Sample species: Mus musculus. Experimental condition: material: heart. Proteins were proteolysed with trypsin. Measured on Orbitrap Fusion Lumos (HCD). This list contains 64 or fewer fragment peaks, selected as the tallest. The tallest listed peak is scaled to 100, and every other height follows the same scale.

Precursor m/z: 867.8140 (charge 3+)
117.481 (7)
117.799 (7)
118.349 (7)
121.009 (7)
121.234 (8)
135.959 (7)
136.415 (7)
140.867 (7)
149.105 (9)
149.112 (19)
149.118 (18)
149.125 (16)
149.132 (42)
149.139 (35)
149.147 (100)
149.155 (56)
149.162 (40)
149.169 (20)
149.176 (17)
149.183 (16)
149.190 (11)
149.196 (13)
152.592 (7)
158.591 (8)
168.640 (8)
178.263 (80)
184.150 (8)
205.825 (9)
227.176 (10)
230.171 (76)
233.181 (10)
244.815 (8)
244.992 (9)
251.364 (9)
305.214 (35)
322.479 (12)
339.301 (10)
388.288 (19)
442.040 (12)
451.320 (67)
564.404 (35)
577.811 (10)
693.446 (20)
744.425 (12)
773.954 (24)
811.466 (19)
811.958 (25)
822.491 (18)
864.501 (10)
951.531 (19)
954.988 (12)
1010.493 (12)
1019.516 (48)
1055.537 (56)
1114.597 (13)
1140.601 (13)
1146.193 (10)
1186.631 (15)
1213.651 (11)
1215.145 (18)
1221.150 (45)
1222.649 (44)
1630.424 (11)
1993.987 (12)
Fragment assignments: 305.214 intact tag; 451.320 y1; 564.404 y2; 693.446 y3; 744.425 b7++; 773.954 y7++; 811.466 b4; 822.491 y4; 951.531 y5; 954.988 b10++; 1019.516 b11++; 1055.537 b6; 1114.597 y6
Candidate sequences:
1. YSQK[+304.2071]EDK[+304.2071]YEEEIK[+304.2071] (prob. 99%)
Chemical formula: C98[13C]21H188N20[15N]6O37
Monoisotopic mass: 2600.4155 Da
Matched intensity: 28%
Bonds covered: 8 of 12
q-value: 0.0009
Measured neutral mass: 2600.420 Da
Order not shown by the fragments: Y1-K4, E5-D6